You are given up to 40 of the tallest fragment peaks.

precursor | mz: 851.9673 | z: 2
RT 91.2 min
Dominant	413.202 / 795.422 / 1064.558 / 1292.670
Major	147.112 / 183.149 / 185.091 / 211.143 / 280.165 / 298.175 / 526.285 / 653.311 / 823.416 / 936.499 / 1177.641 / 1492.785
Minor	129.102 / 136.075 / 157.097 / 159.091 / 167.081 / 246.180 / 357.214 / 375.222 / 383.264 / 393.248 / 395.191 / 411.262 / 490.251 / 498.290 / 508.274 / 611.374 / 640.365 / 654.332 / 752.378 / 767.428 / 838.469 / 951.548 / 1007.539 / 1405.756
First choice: IPSIDLGAIAVYDEVK, probability 99%
Formula: C78H127N17O25
Precursor error: +0.7 ppm
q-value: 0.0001
Order not shown by the fragments: none
Ion assignments:
147.112: y1
246.180: y2
375.222: y3
490.251: y4
653.311: y5
752.378: y6
823.416: y7
936.499: y8
1007.539: y9
1064.558: y10
1177.641: y11
1292.670: y12
1405.756: y13
1492.785: y14
795.422: y15^2+
211.143: b2
298.175: b3
411.262: b4
526.285: b5
767.428: b8
951.548: b10
129.102: y1-H2O
357.214: y3-H2O
280.165: b3-H2O
393.248: b4-H2O
508.274: b5-H2O
183.149: a2
383.264: a4
498.290: a5
157.097: internal-PS-CO
167.081: internal-PS-H2O
185.091: internal-PS
413.202: internal-PSID
136.075: Y immonium

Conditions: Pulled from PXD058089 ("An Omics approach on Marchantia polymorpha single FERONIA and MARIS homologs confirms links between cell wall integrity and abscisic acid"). Species of origin: Marchantia polymorpha. Conditions of this sample: run type: fraction series; material: thallus with rhizoids; pooled conditions: Tak-1, Tak-2, Mpfer-1, Mpmri-1; extract: strong cation exchange fractionation; fraction: SCX fraction 7. Enzyme: trypsin. Acquisition details: instrument Q Exactive Plus, fragmentation HCD.